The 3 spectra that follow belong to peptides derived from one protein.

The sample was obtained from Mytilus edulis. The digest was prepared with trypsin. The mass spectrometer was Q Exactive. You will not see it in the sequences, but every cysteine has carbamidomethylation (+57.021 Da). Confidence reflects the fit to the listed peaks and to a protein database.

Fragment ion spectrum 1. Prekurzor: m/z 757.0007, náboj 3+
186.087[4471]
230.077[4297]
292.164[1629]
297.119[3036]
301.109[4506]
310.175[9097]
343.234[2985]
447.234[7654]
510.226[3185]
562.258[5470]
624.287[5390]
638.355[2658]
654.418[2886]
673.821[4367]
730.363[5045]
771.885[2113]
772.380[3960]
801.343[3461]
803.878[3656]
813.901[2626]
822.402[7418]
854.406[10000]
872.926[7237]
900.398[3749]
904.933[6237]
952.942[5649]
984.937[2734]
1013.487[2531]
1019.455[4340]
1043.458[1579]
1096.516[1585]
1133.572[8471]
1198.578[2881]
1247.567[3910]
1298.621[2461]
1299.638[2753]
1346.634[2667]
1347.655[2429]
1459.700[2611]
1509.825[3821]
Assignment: AGGDCTTM(ox)LVLDREGDDHYK (99%)
Identified fragments:
y14^2: 854.406
y2: 310.175
y3: 447.234
y14-CH4SO^2: 822.402
y15-CH4SO^2: 872.926
y15^2: 904.933
y16-CH4SO^2: 952.942
y4: 562.258
y10^2: 624.287
y12^2: 730.363
b4: 301.109
b3: 186.087
y11^2: 673.821
y8: 1019.455
int(GGD): 230.077
y10: 1247.567
y13^2: 803.878
y8^2: 510.226
y16^2: 984.937
y11: 1346.634
y12: 1459.700
y2-H2O: 292.164

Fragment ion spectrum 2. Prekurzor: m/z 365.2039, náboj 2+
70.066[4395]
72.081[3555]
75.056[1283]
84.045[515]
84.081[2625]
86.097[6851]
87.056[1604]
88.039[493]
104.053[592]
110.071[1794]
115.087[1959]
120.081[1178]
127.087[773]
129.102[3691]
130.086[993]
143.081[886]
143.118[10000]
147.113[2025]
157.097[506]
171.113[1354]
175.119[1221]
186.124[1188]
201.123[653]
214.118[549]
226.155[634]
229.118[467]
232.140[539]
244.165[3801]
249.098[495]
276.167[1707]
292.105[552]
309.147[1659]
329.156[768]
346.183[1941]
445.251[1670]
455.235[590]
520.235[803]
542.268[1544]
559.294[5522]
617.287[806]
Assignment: GINVNGR (99%)
Identified fragments:
a2: 143.118
immonium L/I: 86.097
y5: 559.294
immonium V: 72.081
y3: 346.183
y4: 445.251
immonium N: 87.056
y5-NH3: 542.268
b2: 171.113
y1: 175.119
int(NV-CO): 186.124
y3-NH3: 329.156
int(NV): 214.118
y2: 232.140

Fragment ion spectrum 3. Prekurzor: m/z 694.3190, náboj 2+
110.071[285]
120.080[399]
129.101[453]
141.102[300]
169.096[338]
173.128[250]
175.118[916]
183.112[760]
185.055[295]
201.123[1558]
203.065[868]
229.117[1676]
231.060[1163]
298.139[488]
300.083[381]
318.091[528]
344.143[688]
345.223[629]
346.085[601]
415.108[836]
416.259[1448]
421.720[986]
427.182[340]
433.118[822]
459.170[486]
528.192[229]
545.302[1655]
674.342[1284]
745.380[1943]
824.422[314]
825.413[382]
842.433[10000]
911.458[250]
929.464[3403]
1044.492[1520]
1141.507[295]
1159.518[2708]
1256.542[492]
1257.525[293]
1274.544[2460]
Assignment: IDDDSPAEEAGLR (99%)
Identified fragments:
y8: 842.433
y9: 929.464
y11: 1159.518
y12: 1274.544
y7: 745.380
b2: 229.117
y5: 545.302
a2: 201.123
y10: 1044.492
y4: 416.259
y6: 674.342
int(DD): 231.060
y8^2: 421.720
y1: 175.118
int(DS): 203.065
int(DDDS): 433.118
b3: 344.143
y3: 345.223
int(DDD): 346.085
int(DDS): 318.091
y12-H2O: 1256.542
int(PAE): 298.139
b4: 459.170
y8-NH3: 825.413
int(DDS-H2O): 300.083
int(PAEE): 427.182
int(PA): 169.096
y8-H2O: 824.422
int(PA-CO): 141.102
y11-H2O: 1141.507
int(DS-H2O): 185.055
y12-NH3: 1257.525
y9-H2O: 911.458
b5-H2O: 528.192

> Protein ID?
SLC9A3R1 (MEDL_3036, A0A8S3PUB7).

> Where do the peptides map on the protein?
IDDDSPAEEAGLR (227-239), AGGDCTTMLVLDREGDDHYK (266-285), GINVNGR (427-433).

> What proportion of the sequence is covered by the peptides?
In residues: 40 of 531, or 8%.